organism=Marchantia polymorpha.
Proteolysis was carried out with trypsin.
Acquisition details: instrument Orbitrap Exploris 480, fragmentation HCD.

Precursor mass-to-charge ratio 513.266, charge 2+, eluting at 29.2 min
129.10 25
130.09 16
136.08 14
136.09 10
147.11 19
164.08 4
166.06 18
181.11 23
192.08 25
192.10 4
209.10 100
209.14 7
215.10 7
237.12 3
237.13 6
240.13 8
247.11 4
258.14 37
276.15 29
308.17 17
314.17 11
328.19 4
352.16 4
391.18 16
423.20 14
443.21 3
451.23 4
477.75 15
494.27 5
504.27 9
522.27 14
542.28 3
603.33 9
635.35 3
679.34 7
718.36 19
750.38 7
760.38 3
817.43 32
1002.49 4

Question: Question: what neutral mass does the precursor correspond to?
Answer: Multiplying (m/z − 1.00728) by 2 gives a neutral mass of 1024.517 Da.

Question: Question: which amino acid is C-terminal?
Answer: Lysine, K.

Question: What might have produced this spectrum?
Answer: AHVDVIDEK - 0.99

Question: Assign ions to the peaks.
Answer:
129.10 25 y1-18
130.09 16 y1-17
136.08 14 ?
136.09 10 ?
147.11 19 y1
164.08 4 ?
166.06 18 ?
181.11 23 a2
192.08 25 ?
192.10 4 ?
209.10 100 b2
209.14 7 internal HV-28
215.10 7 internal VD
237.12 3 ?
237.13 6 internal HV
240.13 8 ?
247.11 4 ?
258.14 37 y2-18
276.15 29 y2
308.17 17 b3
314.17 11 internal VDV
328.19 4 internal DVI
352.16 4 internal HVD
391.18 16 y3
423.20 14 b4
443.21 3 internal DVID
451.23 4 internal HVDV
477.75 15 y8(2+)
494.27 5 a5
504.27 9 y4
522.27 14 b5
542.28 3 ?
603.33 9 y5
635.35 3 b6
679.34 7 ?
718.36 19 y6
750.38 7 b7
760.38 3 ?
817.43 32 y7
1002.49 4 ?

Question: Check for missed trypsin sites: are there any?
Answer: Zero.

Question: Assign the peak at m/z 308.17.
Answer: What appears at m/z 308.17 is b3, namely the first 3 residues (AHV), charge 1+.